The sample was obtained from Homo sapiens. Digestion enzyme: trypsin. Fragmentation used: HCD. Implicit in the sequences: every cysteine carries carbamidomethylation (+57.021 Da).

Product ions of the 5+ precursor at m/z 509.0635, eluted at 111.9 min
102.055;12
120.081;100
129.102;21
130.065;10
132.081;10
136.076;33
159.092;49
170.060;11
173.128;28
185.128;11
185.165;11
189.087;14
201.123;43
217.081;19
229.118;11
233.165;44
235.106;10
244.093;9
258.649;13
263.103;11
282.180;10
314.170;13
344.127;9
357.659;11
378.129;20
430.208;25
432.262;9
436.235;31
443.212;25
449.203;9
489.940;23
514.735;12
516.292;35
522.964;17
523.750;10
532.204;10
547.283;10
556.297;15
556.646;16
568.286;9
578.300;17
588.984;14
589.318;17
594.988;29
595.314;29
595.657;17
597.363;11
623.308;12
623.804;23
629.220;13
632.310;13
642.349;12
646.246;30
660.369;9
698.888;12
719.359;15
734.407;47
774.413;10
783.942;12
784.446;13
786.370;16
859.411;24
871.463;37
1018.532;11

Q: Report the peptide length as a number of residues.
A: 21 amino acid residues.

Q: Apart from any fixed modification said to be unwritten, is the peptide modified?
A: No, none to report.

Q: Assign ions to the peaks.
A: y4 at 547.283, y5 +I at 660.369, y6 +N at 774.413, y7 +P at 871.463, y7²⁺ at 436.235, y8 +F at 1018.532, y9²⁺ +H at 578.300, y10²⁺ +K at 642.349, y11²⁺ +L at 698.888, y12²⁺ +A at 734.407, y12³⁺ at 489.940, y13²⁺ +V at 783.942, y13³⁺ at 522.964, y14³⁺ +T at 556.646, y15³⁺ +D at 594.988, b4 at 532.204, b5 +N at 646.246, y1-H2O at 129.102, b5-NH3 at 629.220, internal TV-CO at 173.128, internal AL at 185.128, internal TD-CO at 189.087, internal TV at 201.123, internal TD at 217.081, internal ID at 229.118, internal EN at 244.093, imm E at 102.055, imm F at 120.081, imm W at 159.092, y13²⁺+i at 784.446

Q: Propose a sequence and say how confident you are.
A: WTDENIDTVALKHFPNIDREK
Chance of being right: 99%

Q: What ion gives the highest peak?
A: The peak at m/z 120.081 belongs to imm F, i.e. the immonium ion of phenylalanine.

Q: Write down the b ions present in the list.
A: b4 and b5.

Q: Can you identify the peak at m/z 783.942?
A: The signal at m/z 783.942 corresponds to y13²⁺, namely the last 13 residues (VALKHFPNIDREK), charge 2+.

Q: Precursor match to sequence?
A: The m/z should be 509.0605 in theory, so the error is +6.0 ppm.